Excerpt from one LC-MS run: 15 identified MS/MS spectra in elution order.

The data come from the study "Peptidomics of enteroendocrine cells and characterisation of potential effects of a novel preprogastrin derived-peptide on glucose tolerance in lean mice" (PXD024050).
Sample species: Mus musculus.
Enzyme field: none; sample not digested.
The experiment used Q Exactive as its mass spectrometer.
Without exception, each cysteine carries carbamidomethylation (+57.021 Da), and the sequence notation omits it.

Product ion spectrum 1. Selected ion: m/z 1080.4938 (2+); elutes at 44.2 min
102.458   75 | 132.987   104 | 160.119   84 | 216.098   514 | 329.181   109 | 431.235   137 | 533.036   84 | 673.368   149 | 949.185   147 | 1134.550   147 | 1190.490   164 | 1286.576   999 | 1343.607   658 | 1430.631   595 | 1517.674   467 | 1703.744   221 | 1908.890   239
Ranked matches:
1) SQLQDASSGPGTNEDLEQRQ (confidence 90%)
Modified residues: none
Precursor error: +0.2 ppm
From protein: Gastrin (Gast, P48757)
Position in protein: 27-46
Taxon: Mus musculus
Precursor neutral mass: 2158.973 Da
Peak annotations:
102.458   75 = unknown | 132.987   104 = unknown | 160.119   84 = unknown | 216.098   514 = b_2 | 329.181   109 = b_3 | 431.235   137 = y_3 | 533.036   84 = unknown | 673.368   149 = y_5 | 949.185   147 = unknown | 1134.550   147 = unknown | 1190.490   164 = unknown | 1286.576   999 = y_11 | 1343.607   658 = y_12 | 1430.631   595 = y_13 | 1517.674   467 = y_14 | 1703.744   221 = y_16 | 1908.890   239 = unknown

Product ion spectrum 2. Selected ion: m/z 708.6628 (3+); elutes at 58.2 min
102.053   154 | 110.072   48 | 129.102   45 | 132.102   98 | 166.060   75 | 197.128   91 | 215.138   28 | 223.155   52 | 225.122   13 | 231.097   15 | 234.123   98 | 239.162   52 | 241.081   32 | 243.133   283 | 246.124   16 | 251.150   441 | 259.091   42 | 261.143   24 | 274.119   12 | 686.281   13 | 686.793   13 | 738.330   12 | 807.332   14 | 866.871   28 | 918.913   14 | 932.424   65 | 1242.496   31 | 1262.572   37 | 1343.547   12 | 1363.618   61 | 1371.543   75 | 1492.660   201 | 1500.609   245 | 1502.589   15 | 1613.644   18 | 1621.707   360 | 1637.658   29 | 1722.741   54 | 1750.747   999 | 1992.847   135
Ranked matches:
1) LHPEDRGQAEETEEELEI (confidence 90%)
Modified residues: none
Precursor error: +0.5 ppm
From protein: Appetite-regulating hormone (Ghrl, Q9EQX0)
Position in protein: 57-74
Taxon: Mus musculus
Precursor neutral mass: 2122.967 Da
Peak annotations:
102.053   154 = unknown | 110.072   48 = imm(H) | 129.102   45 = unknown | 132.102   98 = y_1 | 166.060   75 = unknown | 197.128   91 = unknown | 215.138   28 = unknown | 223.155   52 = a_2 | 225.122   13 = unknown | 231.097   15 = int ET | 234.123   98 = unknown | 239.162   52 = unknown | 241.081   32 = int EE-H2O | 243.133   283 = y_2-H2O | 246.124   16 = unknown | 251.150   441 = b_2 | 259.091   42 = int EE | 261.143   24 = y_2 | 274.119   12 = unknown | 686.281   13 = unknown | 686.793   13 = unknown | 738.330   12 = unknown | 807.332   14 = unknown | 866.871   28 = b_15-H2O++ | 918.913   14 = unknown | 932.424   65 = b_16++ | 1242.496   31 = unknown | 1262.572   37 = b_11 | 1343.547   12 = unknown | 1363.618   61 = b_12 | 1371.543   75 = unknown | 1492.660   201 = b_13 | 1500.609   245 = unknown | 1502.589   15 = unknown | 1613.644   18 = unknown | 1621.707   360 = b_14 | 1637.658   29 = unknown | 1722.741   54 = a_15 | 1750.747   999 = b_15 | 1992.847   135 = unknown

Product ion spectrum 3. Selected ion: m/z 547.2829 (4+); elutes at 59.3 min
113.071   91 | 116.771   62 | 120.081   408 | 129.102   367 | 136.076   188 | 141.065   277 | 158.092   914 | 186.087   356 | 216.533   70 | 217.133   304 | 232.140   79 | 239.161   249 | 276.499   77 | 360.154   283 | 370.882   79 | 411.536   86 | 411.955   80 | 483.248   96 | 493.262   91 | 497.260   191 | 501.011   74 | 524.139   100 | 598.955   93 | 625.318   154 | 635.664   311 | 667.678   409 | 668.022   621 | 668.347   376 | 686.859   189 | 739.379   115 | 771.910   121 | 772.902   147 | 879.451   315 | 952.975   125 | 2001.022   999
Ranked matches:
1) NAPFDVGIKLSGAQYQQHGR (confidence 90%)
Modified residues: none
Precursor error: -0.2 ppm
From protein: Appetite-regulating hormone (Ghrl, Q9EQX0)
Position in protein: 77-96
Taxon: Mus musculus
Precursor neutral mass: 2185.102 Da
Peak annotations:
113.071   91 = unknown | 116.771   62 = unknown | 120.081   408 = imm(F) | 129.102   367 = unknown | 136.076   188 = imm(Y) | 141.065   277 = unknown | 158.092   914 = a_2 | 186.087   356 = b_2 | 216.533   70 = unknown | 217.133   304 = unknown | 232.140   79 = y_2 | 239.161   249 = unknown | 276.499   77 = unknown | 360.154   283 = int PFD | 370.882   79 = unknown | 411.536   86 = unknown | 411.955   80 = unknown | 483.248   96 = unknown | 493.262   91 = unknown | 497.260   191 = y_4 | 501.011   74 = y_18++++ | 524.139   100 = unknown | 598.955   93 = unknown | 625.318   154 = y_5 | 635.664   311 = unknown | 667.678   409 = y_18+++ | 668.022   621 = unknown | 668.347   376 = unknown | 686.859   189 = y_12++ | 739.379   115 = unknown | 771.910   121 = y_14++ | 772.902   147 = b_15-NH3++ | 879.451   315 = unknown | 952.975   125 = unknown | 2001.022   999 = y_18

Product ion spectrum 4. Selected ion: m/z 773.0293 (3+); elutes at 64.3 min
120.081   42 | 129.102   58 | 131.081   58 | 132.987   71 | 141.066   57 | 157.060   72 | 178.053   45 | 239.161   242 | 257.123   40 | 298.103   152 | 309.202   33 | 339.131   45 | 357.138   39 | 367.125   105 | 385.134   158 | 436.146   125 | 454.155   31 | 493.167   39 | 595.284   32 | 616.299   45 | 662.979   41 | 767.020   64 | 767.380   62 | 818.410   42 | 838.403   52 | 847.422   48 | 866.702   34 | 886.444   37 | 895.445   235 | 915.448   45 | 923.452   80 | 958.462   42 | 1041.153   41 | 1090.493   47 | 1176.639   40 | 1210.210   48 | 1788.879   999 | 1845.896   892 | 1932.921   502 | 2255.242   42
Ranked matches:
1) (pyro)-QDASSGPGTNEDLEQRQFNKL (confidence 90%)
Modified residues: cyclisation to pyroglutamate on the N-terminus
Precursor error: +1.8 ppm
From protein: Gastrin (Gast, P48757)
Position in protein: 30-50
Taxon: Mus musculus
Precursor neutral mass: 2316.066 Da
Peak annotations:
120.081   42 = imm(F) | 129.102   58 = unknown | 131.081   58 = unknown | 132.987   71 = unknown | 141.066   57 = unknown | 157.060   72 = unknown | 178.053   45 = unknown | 239.161   242 = unknown | 257.123   40 = unknown | 298.103   152 = b_3 | 309.202   33 = unknown | 339.131   45 = unknown | 357.138   39 = a_4 | 367.125   105 = b_4-H2O | 385.134   158 = b_4 | 436.146   125 = unknown | 454.155   31 = b_5-H2O | 493.167   39 = unknown | 595.284   32 = unknown | 616.299   45 = unknown | 662.979   41 = unknown | 767.020   64 = precursor-H2O+++ | 767.380   62 = y_12++ | 818.410   42 = unknown | 838.403   52 = unknown | 847.422   48 = unknown | 866.702   34 = unknown | 886.444   37 = unknown | 895.445   235 = unknown | 915.448   45 = unknown | 923.452   80 = y_16++ | 958.462   42 = y_17-NH3++ | 1041.153   41 = unknown | 1090.493   47 = unknown | 1176.639   40 = unknown | 1210.210   48 = unknown | 1788.879   999 = y_15 | 1845.896   892 = y_16 | 1932.921   502 = y_17 | 2255.242   42 = unknown

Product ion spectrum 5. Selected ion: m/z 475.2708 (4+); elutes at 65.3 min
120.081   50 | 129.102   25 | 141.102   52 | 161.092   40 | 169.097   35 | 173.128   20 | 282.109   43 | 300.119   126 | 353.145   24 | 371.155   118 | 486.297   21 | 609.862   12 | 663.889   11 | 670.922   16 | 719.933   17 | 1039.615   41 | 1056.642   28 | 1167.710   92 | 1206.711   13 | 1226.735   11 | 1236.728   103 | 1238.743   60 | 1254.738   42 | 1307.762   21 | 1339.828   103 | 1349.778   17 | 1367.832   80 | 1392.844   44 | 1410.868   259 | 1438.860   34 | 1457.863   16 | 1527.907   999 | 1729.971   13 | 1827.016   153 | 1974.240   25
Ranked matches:
1) APSDPRLRQFLQKSLAA (confidence 90%)
Modified residues: none
Precursor error: +0.4 ppm
From protein: Somatostatin (Sst, P60041)
Position in protein: 25-41
Taxon: Mus musculus
Precursor neutral mass: 1897.054 Da
Peak annotations:
120.081   50 = imm(F) | 129.102   25 = unknown | 141.102   52 = a_2 | 161.092   40 = y_2 | 169.097   35 = b_2 | 173.128   20 = unknown | 282.109   43 = int PSD-H2O | 300.119   126 = int PSD | 353.145   24 = b_4-H2O | 371.155   118 = b_4 | 486.297   21 = unknown | 609.862   12 = unknown | 663.889   11 = unknown | 670.922   16 = unknown | 719.933   17 = unknown | 1039.615   41 = unknown | 1056.642   28 = unknown | 1167.710   92 = unknown | 1206.711   13 = unknown | 1226.735   11 = unknown | 1236.728   103 = unknown | 1238.743   60 = unknown | 1254.738   42 = unknown | 1307.762   21 = unknown | 1339.828   103 = unknown | 1349.778   17 = unknown | 1367.832   80 = unknown | 1392.844   44 = unknown | 1410.868   259 = unknown | 1438.860   34 = unknown | 1457.863   16 = unknown | 1527.907   999 = y_13 | 1729.971   13 = y_15 | 1827.016   153 = y_16 | 1974.240   25 = unknown

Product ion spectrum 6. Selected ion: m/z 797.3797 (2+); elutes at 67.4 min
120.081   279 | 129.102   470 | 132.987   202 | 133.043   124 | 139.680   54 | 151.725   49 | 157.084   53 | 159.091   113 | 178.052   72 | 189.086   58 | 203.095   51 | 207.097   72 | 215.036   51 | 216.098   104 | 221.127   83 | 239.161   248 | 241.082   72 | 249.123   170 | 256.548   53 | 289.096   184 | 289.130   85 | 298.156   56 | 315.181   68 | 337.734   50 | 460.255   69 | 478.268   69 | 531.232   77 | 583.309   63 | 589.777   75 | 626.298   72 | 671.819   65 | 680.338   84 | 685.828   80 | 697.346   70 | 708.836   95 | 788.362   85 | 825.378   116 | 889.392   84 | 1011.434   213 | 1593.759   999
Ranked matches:
1) AGCKNFFWKTFTS (confidence 90%)
Modified residues: only the fixed ones
Precursor error: +0.2 ppm
From protein: Somatostatin (Sst, P60041)
Position in protein: 103-115
Taxon: Mus musculus
Precursor neutral mass: 1592.745 Da
Peak annotations:
120.081   279 = imm(F) | 129.102   470 = unknown | 132.987   202 = unknown | 133.043   124 = imm(C(cam)) | 139.680   54 = unknown | 151.725   49 = unknown | 157.084   53 = unknown | 159.091   113 = imm(W) | 178.052   72 = unknown | 189.086   58 = y_2-H2O | 203.095   51 = unknown | 207.097   72 = y_2 | 215.036   51 = unknown | 216.098   104 = unknown | 221.127   83 = unknown | 239.161   248 = unknown | 241.082   72 = unknown | 249.123   170 = unknown | 256.548   53 = unknown | 289.096   184 = b_3 | 289.130   85 = unknown | 298.156   56 = unknown | 315.181   68 = unknown | 337.734   50 = unknown | 460.255   69 = unknown | 478.268   69 = int KTFT | 531.232   77 = b_5 | 583.309   63 = y_5 | 589.777   75 = unknown | 626.298   72 = unknown | 671.819   65 = unknown | 680.338   84 = unknown | 685.828   80 = b_11-NH3++ | 697.346   70 = unknown | 708.836   95 = unknown | 788.362   85 = precursor-H2O++ | 825.378   116 = b_7 | 889.392   84 = unknown | 1011.434   213 = b_8 | 1593.759   999 = precursor

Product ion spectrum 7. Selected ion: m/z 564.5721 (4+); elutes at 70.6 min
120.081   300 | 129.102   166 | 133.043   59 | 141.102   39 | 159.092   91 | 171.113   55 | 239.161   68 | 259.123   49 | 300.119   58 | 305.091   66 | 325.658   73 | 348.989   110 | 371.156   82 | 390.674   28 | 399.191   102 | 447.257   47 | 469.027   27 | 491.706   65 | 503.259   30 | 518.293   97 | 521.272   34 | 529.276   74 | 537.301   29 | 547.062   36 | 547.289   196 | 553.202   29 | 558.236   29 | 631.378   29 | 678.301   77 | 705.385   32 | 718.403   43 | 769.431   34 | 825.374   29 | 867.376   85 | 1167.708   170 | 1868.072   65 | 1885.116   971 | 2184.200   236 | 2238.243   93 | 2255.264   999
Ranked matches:
1) APSDPRLRQFLQKSLAAATGK (confidence 90%)
Modified residues: none
Precursor error: +2.1 ppm
From protein: Somatostatin (Sst, P60041)
Position in protein: 25-45
Taxon: Mus musculus
Precursor neutral mass: 2254.259 Da
Peak annotations:
120.081   300 = imm(F) | 129.102   166 = y_1-H2O | 133.043   59 = unknown | 141.102   39 = a_2 | 159.092   91 = unknown | 171.113   55 = unknown | 239.161   68 = unknown | 259.123   49 = unknown | 300.119   58 = int PSD | 305.091   66 = unknown | 325.658   73 = unknown | 348.989   110 = unknown | 371.156   82 = b_4 | 390.674   28 = unknown | 399.191   102 = unknown | 447.257   47 = y_5 | 469.027   27 = unknown | 491.706   65 = unknown | 503.259   30 = unknown | 518.293   97 = y_6 | 521.272   34 = unknown | 529.276   74 = unknown | 537.301   29 = unknown | 547.062   36 = unknown | 547.289   196 = unknown | 553.202   29 = unknown | 558.236   29 = unknown | 631.378   29 = y_7 | 678.301   77 = unknown | 705.385   32 = b_12++ | 718.403   43 = y_8 | 769.431   34 = b_13++ | 825.374   29 = unknown | 867.376   85 = unknown | 1167.708   170 = unknown | 1868.072   65 = y_17-NH3 | 1885.116   971 = y_17 | 2184.200   236 = y_20 | 2238.243   93 = unknown | 2255.264   999 = precursor

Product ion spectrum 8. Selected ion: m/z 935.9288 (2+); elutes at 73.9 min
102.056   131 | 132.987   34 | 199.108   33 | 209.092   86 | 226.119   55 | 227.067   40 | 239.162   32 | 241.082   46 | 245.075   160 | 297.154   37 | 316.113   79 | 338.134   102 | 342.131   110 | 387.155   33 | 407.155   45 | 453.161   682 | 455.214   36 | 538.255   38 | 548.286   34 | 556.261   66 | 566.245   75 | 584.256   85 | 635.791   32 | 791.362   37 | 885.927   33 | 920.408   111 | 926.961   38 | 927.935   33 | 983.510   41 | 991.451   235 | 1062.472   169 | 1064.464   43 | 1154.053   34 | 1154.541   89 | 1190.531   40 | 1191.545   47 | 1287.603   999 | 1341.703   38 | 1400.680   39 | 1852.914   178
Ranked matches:
1) EPEDLPQAAEQDEMRL (confidence 99%)
Modified residues: none
Precursor error: +0.8 ppm
From protein: Somatostatin (Sst, P60041)
Position in protein: 69-84
Taxon: Mus musculus
Precursor neutral mass: 1869.843 Da
Peak annotations:
102.056   131 = a_1 | 132.987   34 = unknown | 199.108   33 = a_2 | 209.092   86 = b_2-H2O | 226.119   55 = int PQ | 227.067   40 = int ED-H2O | 239.162   32 = unknown | 241.082   46 = unknown | 245.075   160 = int ED | 297.154   37 = int PQA | 316.113   79 = unknown | 338.134   102 = b_3-H2O | 342.131   110 = int PED | 387.155   33 = unknown | 407.155   45 = unknown | 453.161   682 = b_4-H2O | 455.214   36 = int PEDL | 538.255   38 = unknown | 548.286   34 = y_4 | 556.261   66 = a_5 | 566.245   75 = b_5-H2O | 584.256   85 = b_5 | 635.791   32 = y_11-NH3++ | 791.362   37 = y_6 | 885.927   33 = unknown | 920.408   111 = y_7 | 926.961   38 = unknown | 927.935   33 = unknown | 983.510   41 = unknown | 991.451   235 = y_8 | 1062.472   169 = y_9 | 1064.464   43 = unknown | 1154.053   34 = unknown | 1154.541   89 = unknown | 1190.531   40 = y_10 | 1191.545   47 = y_10 iso1 | 1287.603   999 = y_11 | 1341.703   38 = unknown | 1400.680   39 = y_12 | 1852.914   178 = unknown

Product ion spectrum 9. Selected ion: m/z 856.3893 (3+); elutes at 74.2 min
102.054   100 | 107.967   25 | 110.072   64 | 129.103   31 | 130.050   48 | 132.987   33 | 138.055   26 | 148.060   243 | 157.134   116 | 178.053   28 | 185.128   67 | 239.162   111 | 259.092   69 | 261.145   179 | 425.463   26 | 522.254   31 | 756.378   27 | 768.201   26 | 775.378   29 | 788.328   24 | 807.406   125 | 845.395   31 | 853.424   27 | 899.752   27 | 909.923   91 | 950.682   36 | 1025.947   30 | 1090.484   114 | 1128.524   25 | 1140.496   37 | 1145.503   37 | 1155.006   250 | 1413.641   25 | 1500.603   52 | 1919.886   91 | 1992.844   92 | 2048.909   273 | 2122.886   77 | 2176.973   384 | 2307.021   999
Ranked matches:
1) ALEGWLHPEDRGQAEETEEELE (confidence 90%)
Modified residues: none
Precursor error: +0.0 ppm
From protein: Appetite-regulating hormone (Ghrl, Q9EQX0)
Position in protein: 52-73
Taxon: Mus musculus
Precursor neutral mass: 2566.146 Da
Peak annotations:
102.054   100 = imm(E) | 107.967   25 = unknown | 110.072   64 = imm(H) | 129.103   31 = unknown | 130.050   48 = y_1-H2O | 132.987   33 = unknown | 138.055   26 = unknown | 148.060   243 = y_1 | 157.134   116 = a_2 | 178.053   28 = unknown | 185.128   67 = b_2 | 239.162   111 = unknown | 259.092   69 = int EE | 261.145   179 = y_2 | 425.463   26 = unknown | 522.254   31 = unknown | 756.378   27 = unknown | 768.201   26 = unknown | 775.378   29 = unknown | 788.328   24 = unknown | 807.406   125 = b_7 | 845.395   31 = b_15++ | 853.424   27 = unknown | 899.752   27 = unknown | 909.923   91 = b_16++ | 950.682   36 = unknown | 1025.947   30 = unknown | 1090.484   114 = y_18-NH3++ | 1128.524   25 = unknown | 1140.496   37 = unknown | 1145.503   37 = b_20-NH3++ | 1155.006   250 = unknown | 1413.641   25 = unknown | 1500.603   52 = unknown | 1919.886   91 = b_17 | 1992.844   92 = unknown | 2048.909   273 = b_18 | 2122.886   77 = unknown | 2176.973   384 = unknown | 2307.021   999 = b_20

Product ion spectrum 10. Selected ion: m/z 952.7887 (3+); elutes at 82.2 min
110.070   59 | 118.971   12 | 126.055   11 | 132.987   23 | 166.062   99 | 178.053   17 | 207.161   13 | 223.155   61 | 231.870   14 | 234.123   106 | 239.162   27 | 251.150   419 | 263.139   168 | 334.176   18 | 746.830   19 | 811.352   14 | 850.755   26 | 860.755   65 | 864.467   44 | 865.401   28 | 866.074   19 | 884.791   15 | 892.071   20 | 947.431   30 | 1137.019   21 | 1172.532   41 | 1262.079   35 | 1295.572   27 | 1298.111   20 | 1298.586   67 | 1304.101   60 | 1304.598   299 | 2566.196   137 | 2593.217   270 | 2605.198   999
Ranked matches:
1) LHPEDRGQAEETEEELEIRFNAPF (confidence 90%)
Modified residues: none
Precursor error: +2.8 ppm
From protein: Appetite-regulating hormone (Ghrl, Q9EQX0)
Position in protein: 57-80
Taxon: Mus musculus
Precursor neutral mass: 2855.344 Da
Peak annotations:
110.070   59 = imm(H) | 118.971   12 = unknown | 126.055   11 = unknown | 132.987   23 = unknown | 166.062   99 = unknown | 178.053   17 = unknown | 207.161   13 = unknown | 223.155   61 = a_2 | 231.870   14 = unknown | 234.123   106 = unknown | 239.162   27 = unknown | 251.150   419 = b_2 | 263.139   168 = y_2 | 334.176   18 = y_3 | 746.830   19 = b_13++ | 811.352   14 = b_14++ | 850.755   26 = unknown | 860.755   65 = unknown | 864.467   44 = y_7 | 865.401   28 = unknown | 866.074   19 = unknown | 884.791   15 = unknown | 892.071   20 = unknown | 947.431   30 = unknown | 1137.019   21 = unknown | 1172.532   41 = unknown | 1262.079   35 = b_21++ | 1295.572   27 = unknown | 1298.111   20 = unknown | 1298.586   67 = unknown | 1304.101   60 = unknown | 1304.598   299 = unknown | 2566.196   137 = unknown | 2593.217   270 = unknown | 2605.198   999 = unknown

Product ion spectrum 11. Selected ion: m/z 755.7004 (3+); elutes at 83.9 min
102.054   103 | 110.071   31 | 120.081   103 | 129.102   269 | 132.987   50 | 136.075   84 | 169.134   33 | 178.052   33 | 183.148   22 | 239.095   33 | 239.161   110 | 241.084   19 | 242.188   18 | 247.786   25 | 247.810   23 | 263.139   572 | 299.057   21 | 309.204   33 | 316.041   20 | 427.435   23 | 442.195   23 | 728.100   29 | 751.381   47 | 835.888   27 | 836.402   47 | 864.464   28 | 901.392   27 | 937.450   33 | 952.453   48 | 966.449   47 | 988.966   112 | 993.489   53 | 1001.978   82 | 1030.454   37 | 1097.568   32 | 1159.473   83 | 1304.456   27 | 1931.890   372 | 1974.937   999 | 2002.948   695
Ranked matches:
1) RGQAEETEEELEIRFNAPF (confidence 90%)
Modified residues: none
Precursor error: +3.7 ppm
From protein: Appetite-regulating hormone (Ghrl, Q9EQX0)
Position in protein: 62-80
Taxon: Mus musculus
Precursor neutral mass: 2264.079 Da
Peak annotations:
102.054   103 = imm(E) | 110.071   31 = unknown | 120.081   103 = imm(F) | 129.102   269 = unknown | 132.987   50 = unknown | 136.075   84 = unknown | 169.134   33 = unknown | 178.052   33 = unknown | 183.148   22 = unknown | 239.095   33 = unknown | 239.161   110 = unknown | 241.084   19 = unknown | 242.188   18 = unknown | 247.786   25 = unknown | 247.810   23 = unknown | 263.139   572 = y_2 | 299.057   21 = unknown | 309.204   33 = unknown | 316.041   20 = unknown | 427.435   23 = unknown | 442.195   23 = b_8-H2O++ | 728.100   29 = unknown | 751.381   47 = y_6 | 835.888   27 = b_14++ | 836.402   47 = unknown | 864.464   28 = y_7 | 901.392   27 = b_8 | 937.450   33 = unknown | 952.453   48 = unknown | 966.449   47 = b_16++ | 988.966   112 = unknown | 993.489   53 = unknown | 1001.978   82 = unknown | 1030.454   37 = unknown | 1097.568   32 = unknown | 1159.473   83 = b_10 | 1304.456   27 = unknown | 1931.890   372 = b_16 | 1974.937   999 = unknown | 2002.948   695 = unknown

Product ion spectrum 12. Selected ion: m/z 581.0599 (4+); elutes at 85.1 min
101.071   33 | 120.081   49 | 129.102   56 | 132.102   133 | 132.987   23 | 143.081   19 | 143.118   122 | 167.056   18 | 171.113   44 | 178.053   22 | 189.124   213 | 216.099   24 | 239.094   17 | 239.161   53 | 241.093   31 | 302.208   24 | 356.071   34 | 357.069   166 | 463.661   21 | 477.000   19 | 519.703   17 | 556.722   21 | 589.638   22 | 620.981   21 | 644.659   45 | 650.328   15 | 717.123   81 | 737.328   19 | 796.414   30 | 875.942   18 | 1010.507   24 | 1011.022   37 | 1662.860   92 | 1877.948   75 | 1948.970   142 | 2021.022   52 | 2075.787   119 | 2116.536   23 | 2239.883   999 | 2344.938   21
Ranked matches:
1) KETCFAEEGKKLVAASQAALGL (confidence 90%)
Modified residues: only the fixed ones
Precursor error: +0.3 ppm
From protein: Albumin (ALB, P02768)
Position in protein: 588-609
Taxon: Homo sapiens
Precursor neutral mass: 2320.210 Da
Peak annotations:
101.071   33 = imm(Q) | 120.081   49 = imm(F) | 129.102   56 = unknown | 132.102   133 = y_1 | 132.987   23 = unknown | 143.081   19 = unknown | 143.118   122 = unknown | 167.056   18 = unknown | 171.113   44 = y_2-H2O | 178.053   22 = unknown | 189.124   213 = y_2 | 216.099   24 = unknown | 239.094   17 = unknown | 239.161   53 = unknown | 241.093   31 = unknown | 302.208   24 = y_3 | 356.071   34 = unknown | 357.069   166 = unknown | 463.661   21 = unknown | 477.000   19 = unknown | 519.703   17 = unknown | 556.722   21 = unknown | 589.638   22 = unknown | 620.981   21 = unknown | 644.659   45 = unknown | 650.328   15 = b_18+++ | 717.123   81 = unknown | 737.328   19 = b_6 | 796.414   30 = b_14++ | 875.942   18 = unknown | 1010.507   24 = b_19++ | 1011.022   37 = unknown | 1662.860   92 = b_15 | 1877.948   75 = b_17 | 1948.970   142 = b_18 | 2021.022   52 = unknown | 2075.787   119 = unknown | 2116.536   23 = unknown | 2239.883   999 = unknown | 2344.938   21 = unknown

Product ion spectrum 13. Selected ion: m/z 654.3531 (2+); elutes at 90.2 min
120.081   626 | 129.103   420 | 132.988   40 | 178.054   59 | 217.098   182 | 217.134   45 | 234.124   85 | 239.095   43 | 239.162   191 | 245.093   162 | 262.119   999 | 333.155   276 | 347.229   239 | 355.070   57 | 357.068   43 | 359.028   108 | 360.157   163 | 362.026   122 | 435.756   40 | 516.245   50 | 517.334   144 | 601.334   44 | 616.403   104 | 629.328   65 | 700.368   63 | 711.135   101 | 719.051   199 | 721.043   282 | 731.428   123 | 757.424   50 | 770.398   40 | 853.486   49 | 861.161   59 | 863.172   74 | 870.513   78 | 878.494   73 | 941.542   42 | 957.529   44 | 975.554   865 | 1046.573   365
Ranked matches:
1) FNAPFDVGIKLS (confidence 99%)
Modified residues: none
Precursor error: -0.4 ppm
From protein: Appetite-regulating hormone (Ghrl, Q9EQX0)
Position in protein: 76-87
Taxon: Mus musculus
Precursor neutral mass: 1306.692 Da
Peak annotations:
120.081   626 = imm(F) | 129.103   420 = unknown | 132.988   40 = unknown | 178.054   59 = unknown | 217.098   182 = unknown | 217.134   45 = unknown | 234.124   85 = a_2 | 239.095   43 = unknown | 239.162   191 = unknown | 245.093   162 = b_2-NH3 | 262.119   999 = b_2 | 333.155   276 = b_3 | 347.229   239 = y_3 | 355.070   57 = unknown | 357.068   43 = unknown | 359.028   108 = unknown | 360.157   163 = int PFD | 362.026   122 = unknown | 435.756   40 = unknown | 516.245   50 = int PFDVG | 517.334   144 = y_5 | 601.334   44 = unknown | 616.403   104 = y_6 | 629.328   65 = int PFDVGI | 700.368   63 = unknown | 711.135   101 = unknown | 719.051   199 = unknown | 721.043   282 = unknown | 731.428   123 = y_7 | 757.424   50 = unknown | 770.398   40 = unknown | 853.486   49 = unknown | 861.161   59 = unknown | 863.172   74 = unknown | 870.513   78 = unknown | 878.494   73 = y_8 | 941.542   42 = unknown | 957.529   44 = y_9-H2O | 975.554   865 = y_9 | 1046.573   365 = unknown

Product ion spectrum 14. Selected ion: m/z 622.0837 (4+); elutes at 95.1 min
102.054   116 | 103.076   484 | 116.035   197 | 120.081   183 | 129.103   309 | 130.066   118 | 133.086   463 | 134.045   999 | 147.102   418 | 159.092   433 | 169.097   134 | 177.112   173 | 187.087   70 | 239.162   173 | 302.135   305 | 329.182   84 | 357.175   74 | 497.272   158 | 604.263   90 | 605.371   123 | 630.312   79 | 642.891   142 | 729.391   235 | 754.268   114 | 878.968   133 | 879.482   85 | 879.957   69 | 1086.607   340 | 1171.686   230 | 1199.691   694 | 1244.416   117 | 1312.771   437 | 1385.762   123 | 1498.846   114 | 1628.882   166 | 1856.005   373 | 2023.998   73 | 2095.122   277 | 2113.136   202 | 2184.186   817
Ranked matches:
1) GRALGKFLQDILWEEVKEAPAD (confidence 90%)
Modified residues: none
Precursor error: +1.8 ppm
From protein: Appetite-regulating hormone (Ghrl, Q9EQX0)
Position in protein: 95-116
Taxon: Mus musculus
Precursor neutral mass: 2484.306 Da
Peak annotations:
102.054   116 = imm(E) | 103.076   484 = unknown | 116.035   197 = y_1-H2O | 120.081   183 = imm(F) | 129.103   309 = unknown | 130.066   118 = unknown | 133.086   463 = unknown | 134.045   999 = y_1 | 147.102   418 = unknown | 159.092   433 = imm(W) | 169.097   134 = int AP | 177.112   173 = unknown | 187.087   70 = unknown | 239.162   173 = unknown | 302.135   305 = y_3 | 329.182   84 = int KEA | 357.175   74 = int LQD | 497.272   158 = unknown | 604.263   90 = unknown | 605.371   123 = unknown | 630.312   79 = y_6 | 642.891   142 = unknown | 729.391   235 = y_7 | 754.268   114 = unknown | 878.968   133 = b_15++ | 879.482   85 = unknown | 879.957   69 = unknown | 1086.607   340 = b_10 | 1171.686   230 = unknown | 1199.691   694 = b_11 | 1244.416   117 = unknown | 1312.771   437 = b_12 | 1385.762   123 = unknown | 1498.846   114 = b_13 | 1628.882   166 = unknown | 1856.005   373 = b_16 | 2023.998   73 = unknown | 2095.122   277 = b_18-H2O | 2113.136   202 = b_18 | 2184.186   817 = b_19

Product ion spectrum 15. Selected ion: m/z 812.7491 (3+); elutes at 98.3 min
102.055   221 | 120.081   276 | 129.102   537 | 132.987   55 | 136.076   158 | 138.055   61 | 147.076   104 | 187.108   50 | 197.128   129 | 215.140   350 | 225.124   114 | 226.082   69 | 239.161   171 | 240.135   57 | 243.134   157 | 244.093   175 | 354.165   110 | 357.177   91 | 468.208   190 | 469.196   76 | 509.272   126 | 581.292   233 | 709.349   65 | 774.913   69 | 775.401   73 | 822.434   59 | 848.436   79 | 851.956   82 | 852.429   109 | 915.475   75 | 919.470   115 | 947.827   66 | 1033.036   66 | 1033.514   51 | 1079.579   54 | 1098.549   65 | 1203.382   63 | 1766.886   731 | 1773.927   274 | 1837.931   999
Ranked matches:
1) ELENLAAM(ox)DLELQKIAEKFSQ (confidence 99%)
Modified residues: oxidation on M8
Precursor error: +0.0 ppm
From protein: Secretogranin-1 (Chgb, P16014)
Position in protein: 655-675
Taxon: Mus musculus
Precursor neutral mass: 2435.225 Da
Peak annotations:
102.055   221 = a_1 | 120.081   276 = imm(F) | 129.102   537 = unknown | 132.987   55 = unknown | 136.076   158 = unknown | 138.055   61 = unknown | 147.076   104 = y_1 | 187.108   50 = unknown | 197.128   129 = unknown | 215.140   350 = a_2 | 225.124   114 = b_2-H2O | 226.082   69 = int EN-H2O | 239.161   171 = unknown | 240.135   57 = unknown | 243.134   157 = b_2 | 244.093   175 = int EN | 354.165   110 = b_3-H2O | 357.177   91 = int LEN | 468.208   190 = b_4-H2O | 469.196   76 = b_4-NH3 | 509.272   126 = y_4 | 581.292   233 = b_5-H2O | 709.349   65 = y_6 | 774.913   69 = y_13++ | 775.401   73 = unknown | 822.434   59 = y_7 | 848.436   79 = y_14++ | 851.956   82 = unknown | 852.429   109 = unknown | 915.475   75 = unknown | 919.470   115 = y_16++ | 947.827   66 = unknown | 1033.036   66 = y_18++ | 1033.514   51 = unknown | 1079.579   54 = unknown | 1098.549   65 = unknown | 1203.382   63 = unknown | 1766.886   731 = y_15 | 1773.927   274 = y_16-CH4SO | 1837.931   999 = y_16